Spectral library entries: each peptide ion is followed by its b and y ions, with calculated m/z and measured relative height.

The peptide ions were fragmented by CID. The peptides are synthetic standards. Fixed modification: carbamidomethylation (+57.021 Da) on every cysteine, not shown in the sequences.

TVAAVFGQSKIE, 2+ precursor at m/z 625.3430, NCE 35
201.1234	2	b2
261.1445	23	y2
272.1605	2	b3
331.1794	1	y6(2+)
343.1976	4	b4
389.2395	6	y3
404.7136	1	y7(2+)
442.2660	15	b5
454.2478	1	y8(2+)
476.2715	6	y4
495.2744	25	b10(2+)
525.2849	1	y10(2+)
551.8164	42	b11(2+)
589.3344	9	b6
604.3301	3	y5
646.3559	2	b7
661.3515	16	y6
774.4145	5	b8
808.4199	21	y7
861.4465	10	b9
907.4883	5	y8
978.5255	4	y9
989.5414	100	b10
1049.5626	8	y10
1102.6255	43	b11
1148.6310	1	y11

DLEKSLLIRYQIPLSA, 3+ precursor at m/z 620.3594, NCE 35
177.0870	1	y2
229.1183	1	b2
287.1476	1	b5(2+)
290.1711	1	y3
358.1609	1	b3
387.2238	34	y4
400.2316	1	b7(2+)
456.7737	1	b8(2+)
474.2691	1	y8(2+)
486.2558	1	b4
500.3079	4	y5
530.8111	1	y9(2+)
534.8242	3	b9(2+)
573.2878	1	b5
587.3531	1	y10(2+)
628.3665	1	y6
643.8952	1	y11(2+)
680.3852	9	b11(2+)
686.3719	1	b6
687.4112	1	y12(2+)
736.9272	100	b12(2+)
751.4587	1	y13(2+)
785.4536	4	b13(2+)
791.4298	1	y7
799.4560	1	b7
815.9800	1	y14(2+)
841.9956	95	b14(2+)
872.5220	1	y15(2+)
885.5117	12	b15(2+)
912.5400	1	b8
947.5309	1	y8
1060.6150	1	y9
1068.6411	1	b9
1173.6990	1	y10
1231.7045	1	b10
1359.7631	1	b11
1472.8472	1	b12
1569.8999	1	b13

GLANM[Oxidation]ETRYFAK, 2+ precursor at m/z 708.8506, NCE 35
218.1499	21	y2
242.1499	6	b3
356.1928	5	b4
365.2183	25	y3
393.2189	2	y6(2+)
445.2134	8	b8(2+)
457.7402	2	y7(2+)
503.2282	6	b5
526.7451	14	b9(2+)
528.2817	34	y4
531.2579	9	y8(2+)
588.2793	51	y9(2+)
600.2793	15	b10(2+)
623.7979	81	y10(2+)
632.2708	5	b6
635.7979	13	b11(2+)
680.3399	11	y11(2+)
684.3828	25	y5
733.3185	1	b7
785.4304	50	y6
889.4196	37	b8
914.4730	32	y7
1052.4829	33	b9
1061.5084	12	y8
1175.5514	10	y9
1199.5514	78	b10
1246.5885	6	y10
1270.5885	100	b11

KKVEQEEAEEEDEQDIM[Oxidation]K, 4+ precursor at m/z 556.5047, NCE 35
204.1198	1	y3(2+)
205.1271	1	b5(3+)
243.1577	1	b4(2+)
248.1413	1	b6(3+)
257.1972	2	b2
261.6332	3	y4(2+)
294.1482	16	y2
307.1870	1	b5(2+)
314.8345	3	b8(3+)
325.6625	13	y5(2+)
356.2656	6	b3
371.7083	3	b6(2+)
390.1838	11	y6(2+)
400.8629	5	b10(3+)
407.2323	13	y3
436.2296	8	b7(2+)
443.8771	18	b11(3+)
447.6973	31	y7(2+)
471.7482	18	b8(2+)
482.2195	22	b12(3+)
485.3082	4	b4
512.2186	9	y8(2+)
522.2592	60	y4
525.2336	41	b13(3+)
536.2695	49	b9(2+)
567.9199	9	b14(3+)
576.7399	3	y9(2+)
600.7908	100	b10(2+)
606.2621	25	b15(3+)
613.3668	1	b5
641.2612	1	y10(2+)
643.9568	13	b16(3+)
650.3178	55	y5
665.3121	65	b11(2+)
676.7797	1	y11(2+)
692.9686	27	b17(3+)
722.8256	95	b12(2+)
741.3010	1	y12(2+)
742.4094	3	b6
779.3604	17	y6
787.3469	37	b13(2+)
805.8223	1	y13(2+)
851.3761	5	b14(2+)
871.4520	2	b7
894.3873	14	y7
908.8896	22	b15(2+)
942.4891	1	b8
965.4316	11	b16(2+)
1023.4299	1	y8
1281.5151	1	y10

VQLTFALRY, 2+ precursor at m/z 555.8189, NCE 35
182.0812	3	y1
228.1343	49	b2
335.1896	1	y5(2+)
338.1823	18	y2
341.2183	21	b3
385.7134	1	y6(2+)
442.2554	13	y7(2+)
442.2660	13	b4
451.2664	18	y3
465.2820	88	b8(2+)
506.2847	7	y8(2+)
522.3035	23	y4
589.3344	9	b5
660.3715	5	b6
669.3719	32	y5
770.4196	58	y6
773.4556	7	b7
883.5036	100	y7
929.5567	9	b8
1011.5622	1	y8

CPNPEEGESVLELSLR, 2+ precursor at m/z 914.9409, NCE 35
258.0907	1	b2
288.2030	4	y2
372.1336	30	b3
375.2350	22	y3
469.1864	5	b4
488.3191	29	y4
523.2980	5	y9(2+)
598.2290	12	b5
616.3301	5	y11(2+)
617.3617	40	y5
727.2715	25	b6
729.3777	49	y13(2+)
730.4457	59	y6
784.2930	31	b7
786.3992	51	y14(2+)
829.5142	31	y7
834.9256	12	y15(2+)
916.5462	2	y8
1000.3677	4	b9
1045.5887	16	y9
1099.4360	8	b10
1102.6102	92	y10
1212.5201	9	b11
1231.6528	43	y11
1341.5627	7	b12
1360.6954	11	y12
1454.6467	7	b13
1457.7482	100	y13
1541.6788	2	b14
1571.7911	15	y14
1654.7629	11	b15
1668.8439	1	y15

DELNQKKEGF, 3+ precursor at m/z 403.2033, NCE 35
166.0863	1	y1
223.1077	1	y2
240.6263	1	y4(2+)
245.0768	13	b2
304.6738	1	y5(2+)
352.1503	1	y3
358.1609	1	b3
368.7030	2	y6(2+)
425.7245	12	y7(2+)
428.7298	1	b7(2+)
480.2453	1	y4
482.2665	100	y8(2+)
493.2511	1	b8(2+)
521.7618	1	b9(2+)
546.7878	2	y9(2+)
600.2624	1	b5
608.3402	1	y5
728.3574	1	b6
736.3988	1	y6
850.4418	1	y7
856.4523	1	b7